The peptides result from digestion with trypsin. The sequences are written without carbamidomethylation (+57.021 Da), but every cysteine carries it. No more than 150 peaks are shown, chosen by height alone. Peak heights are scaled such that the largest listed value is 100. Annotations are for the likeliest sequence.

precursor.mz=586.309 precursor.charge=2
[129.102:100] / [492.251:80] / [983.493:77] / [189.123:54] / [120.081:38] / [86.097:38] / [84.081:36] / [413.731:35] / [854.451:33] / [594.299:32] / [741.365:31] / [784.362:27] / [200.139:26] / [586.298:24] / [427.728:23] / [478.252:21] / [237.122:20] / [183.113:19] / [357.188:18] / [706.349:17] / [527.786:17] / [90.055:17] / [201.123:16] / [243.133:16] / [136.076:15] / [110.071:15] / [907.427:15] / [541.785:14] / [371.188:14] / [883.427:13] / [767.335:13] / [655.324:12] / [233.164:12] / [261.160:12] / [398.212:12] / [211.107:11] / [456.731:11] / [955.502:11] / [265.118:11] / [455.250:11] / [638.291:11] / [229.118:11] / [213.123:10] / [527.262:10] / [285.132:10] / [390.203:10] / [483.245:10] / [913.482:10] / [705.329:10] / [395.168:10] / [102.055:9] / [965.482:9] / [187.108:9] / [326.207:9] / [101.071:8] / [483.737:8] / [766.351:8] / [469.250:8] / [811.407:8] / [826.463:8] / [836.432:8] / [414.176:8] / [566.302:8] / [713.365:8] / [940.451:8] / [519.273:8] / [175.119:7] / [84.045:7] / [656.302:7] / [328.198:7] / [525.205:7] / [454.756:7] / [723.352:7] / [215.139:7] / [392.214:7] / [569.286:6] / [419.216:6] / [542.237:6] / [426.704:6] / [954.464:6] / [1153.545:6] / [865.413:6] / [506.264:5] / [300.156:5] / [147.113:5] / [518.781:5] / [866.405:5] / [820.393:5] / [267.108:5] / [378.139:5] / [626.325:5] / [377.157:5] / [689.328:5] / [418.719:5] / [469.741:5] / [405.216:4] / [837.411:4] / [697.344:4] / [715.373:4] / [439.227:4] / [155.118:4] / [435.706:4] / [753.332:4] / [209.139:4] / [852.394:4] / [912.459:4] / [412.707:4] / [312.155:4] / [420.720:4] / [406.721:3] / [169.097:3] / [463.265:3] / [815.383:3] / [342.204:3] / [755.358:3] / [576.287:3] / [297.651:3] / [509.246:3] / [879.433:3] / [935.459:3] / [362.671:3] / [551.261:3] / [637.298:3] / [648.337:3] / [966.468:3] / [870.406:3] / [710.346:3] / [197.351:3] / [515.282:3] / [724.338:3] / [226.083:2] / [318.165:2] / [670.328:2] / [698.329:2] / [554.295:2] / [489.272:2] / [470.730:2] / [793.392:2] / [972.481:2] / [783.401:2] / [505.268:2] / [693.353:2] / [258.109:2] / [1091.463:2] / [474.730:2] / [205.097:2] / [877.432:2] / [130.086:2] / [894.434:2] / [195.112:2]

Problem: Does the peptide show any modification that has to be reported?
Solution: None to report.

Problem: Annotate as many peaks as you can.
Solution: 90.055 [y1], 189.123 [y2], 318.165 [y3], 715.373 [y6], 972.481 [y8], 200.139 [b2], 328.198 [b3], 594.299 [b5], 297.651 [b5++], 741.365 [b6], 371.188 [b6++], 854.451 [b7], 427.728 [b7++], 983.493 [b8], 492.251 [b8++], 541.785 [b9++], 300.156 [y3-H2O], 954.464 [y8-H2O], 183.113 [b2-NH3], 439.227 [b4-H2O], 576.287 [b5-H2O], 723.352 [b6-H2O], 724.338 [b6-NH3], 362.671 [b6-NH3++], 836.432 [b7-H2O], 419.216 [b7-NH3++], 965.482 [b8-H2O], 966.468 [b8-NH3], 483.245 [b8-H2O++], 483.737 [b8-NH3++], 566.302 [a5], 955.502 [a8], 201.123 [internal EV-CO], 211.107 [internal EV-H2O], 215.139 [internal LE-CO], 229.118 [internal EV], 233.164 [internal FL-CO], 243.133 [internal LE], 258.109 [internal QE], 261.160 [internal FL], 267.108 [internal EH], 285.132 [internal HF], 342.204 [internal LEV], 377.157 [internal QEH-H2O], 390.203 [internal FLE], 395.168 [internal QEH], 414.176 [internal EHF], 489.272 [internal FLEV], 527.262 [internal EHFL], 542.237 [internal QEHF], 84.045 [immonium E-H2O], 84.081 [immonium K-NH3], 86.097 [immonium L/I], 101.071 [immonium Q], 102.055 [immonium E], 110.071 [immonium H], 120.081 [immonium F]

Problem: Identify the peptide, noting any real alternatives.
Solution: AKQEHFLEVA [secure, 99%]

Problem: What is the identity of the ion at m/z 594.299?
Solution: That's b5 at m/z 594.299, in other words the first 5 residues (AKQEH), charge 1+.

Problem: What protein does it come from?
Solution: SMP domain-containing protein (SMACR_03184, A0A8S9A5M4), residues 60 to 69.

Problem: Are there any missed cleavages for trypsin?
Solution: 1 missed, following K2.

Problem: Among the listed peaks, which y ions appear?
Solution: y1, y2, y3, y6 and y8.